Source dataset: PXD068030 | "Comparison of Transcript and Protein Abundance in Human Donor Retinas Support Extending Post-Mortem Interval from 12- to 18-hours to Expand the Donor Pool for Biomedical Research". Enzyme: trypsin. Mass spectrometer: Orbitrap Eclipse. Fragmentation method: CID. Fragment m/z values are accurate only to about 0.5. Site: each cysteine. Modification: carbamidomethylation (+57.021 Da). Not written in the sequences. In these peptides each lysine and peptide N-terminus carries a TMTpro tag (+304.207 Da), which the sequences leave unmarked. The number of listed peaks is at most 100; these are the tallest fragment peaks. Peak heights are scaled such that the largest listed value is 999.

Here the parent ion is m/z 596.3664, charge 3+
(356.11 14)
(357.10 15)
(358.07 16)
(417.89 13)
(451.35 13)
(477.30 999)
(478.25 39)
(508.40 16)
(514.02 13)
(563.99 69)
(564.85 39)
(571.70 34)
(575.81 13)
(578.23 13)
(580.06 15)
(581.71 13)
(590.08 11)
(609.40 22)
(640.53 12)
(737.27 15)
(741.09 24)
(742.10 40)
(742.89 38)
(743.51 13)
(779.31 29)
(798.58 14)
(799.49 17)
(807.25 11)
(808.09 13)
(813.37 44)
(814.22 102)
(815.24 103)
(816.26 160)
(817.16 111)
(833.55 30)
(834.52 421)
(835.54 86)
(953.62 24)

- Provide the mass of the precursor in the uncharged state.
  1786.077 Da, calculated as (m/z − 1.00728) × 3.

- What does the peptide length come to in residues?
  Length: 8 residues.

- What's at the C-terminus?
  Lysine, symbol K.

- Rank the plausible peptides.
  KTDPQTGK
Conf.: very strong
Other candidates: none in contention

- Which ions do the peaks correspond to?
  - 477.30: b_3 2+
- 834.52: y_5
- 835.54: y_5 13C
- 953.62: b_3
- 609.40: y_3

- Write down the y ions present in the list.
  y3 and y5.

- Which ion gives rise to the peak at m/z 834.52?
  The ion y_5 accounts for m/z 834.52: the last 5 residues (PQTGK), charge 1+.